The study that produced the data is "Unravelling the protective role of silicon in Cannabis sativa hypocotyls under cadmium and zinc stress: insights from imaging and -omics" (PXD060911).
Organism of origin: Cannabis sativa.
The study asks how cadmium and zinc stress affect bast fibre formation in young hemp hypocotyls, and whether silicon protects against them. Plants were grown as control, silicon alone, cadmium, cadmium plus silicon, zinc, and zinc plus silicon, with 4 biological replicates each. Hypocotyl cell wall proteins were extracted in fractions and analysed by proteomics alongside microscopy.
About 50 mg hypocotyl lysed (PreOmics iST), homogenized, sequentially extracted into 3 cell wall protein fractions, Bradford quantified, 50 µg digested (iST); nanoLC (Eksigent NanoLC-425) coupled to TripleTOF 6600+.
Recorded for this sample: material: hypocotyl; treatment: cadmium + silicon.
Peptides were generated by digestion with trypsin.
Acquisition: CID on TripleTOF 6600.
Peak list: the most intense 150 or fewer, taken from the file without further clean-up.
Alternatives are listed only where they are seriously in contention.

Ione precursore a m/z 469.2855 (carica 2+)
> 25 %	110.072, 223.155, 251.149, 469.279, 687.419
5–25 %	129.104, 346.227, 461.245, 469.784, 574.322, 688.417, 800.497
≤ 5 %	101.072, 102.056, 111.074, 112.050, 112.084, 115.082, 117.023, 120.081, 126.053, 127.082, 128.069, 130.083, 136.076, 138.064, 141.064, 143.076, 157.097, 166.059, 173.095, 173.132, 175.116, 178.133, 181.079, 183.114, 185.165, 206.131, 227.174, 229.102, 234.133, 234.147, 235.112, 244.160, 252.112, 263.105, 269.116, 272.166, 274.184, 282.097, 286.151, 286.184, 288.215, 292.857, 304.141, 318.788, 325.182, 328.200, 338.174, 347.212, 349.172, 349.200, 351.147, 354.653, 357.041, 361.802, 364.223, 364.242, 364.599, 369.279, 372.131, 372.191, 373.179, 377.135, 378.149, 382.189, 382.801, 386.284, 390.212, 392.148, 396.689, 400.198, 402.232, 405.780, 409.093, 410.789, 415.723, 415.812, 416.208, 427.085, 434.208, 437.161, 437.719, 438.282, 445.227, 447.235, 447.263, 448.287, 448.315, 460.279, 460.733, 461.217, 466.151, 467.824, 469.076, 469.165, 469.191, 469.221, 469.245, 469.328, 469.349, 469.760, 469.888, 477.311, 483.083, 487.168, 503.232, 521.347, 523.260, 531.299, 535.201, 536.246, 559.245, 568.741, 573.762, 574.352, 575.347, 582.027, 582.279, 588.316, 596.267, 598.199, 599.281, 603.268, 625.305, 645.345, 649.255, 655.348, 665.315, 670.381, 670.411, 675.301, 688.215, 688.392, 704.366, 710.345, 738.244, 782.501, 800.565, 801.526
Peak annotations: 110.072 [imm(H)]; 111.074 [imm(H) isotope]; 175.116 [y1]; 223.155 [a2]; 227.174 [internal-IL]; 251.149 [b2]; 346.227 [b3-H2O]; 372.191 [y4-H2O]; 373.179 [y4-NH3]; 390.212 [y4]; 460.279 [precursor-H2O 2+]; 461.245 [y5]; 469.279 [precursor 2+]; 477.311 [b4]; 574.322 [y6]; 670.381 [y7-NH3]; 687.419 [y7]; 688.417 [y7 isotope]; 782.501 [y8-H2O]; 800.497 [y8]
Possible identities:
* HILIATGGR, probability 0.99
Modifications: none | Chemical formula: C41H72N14O11 | Precursor mass error: +6.3 ppm | Order not shown by the fragments: T6-G8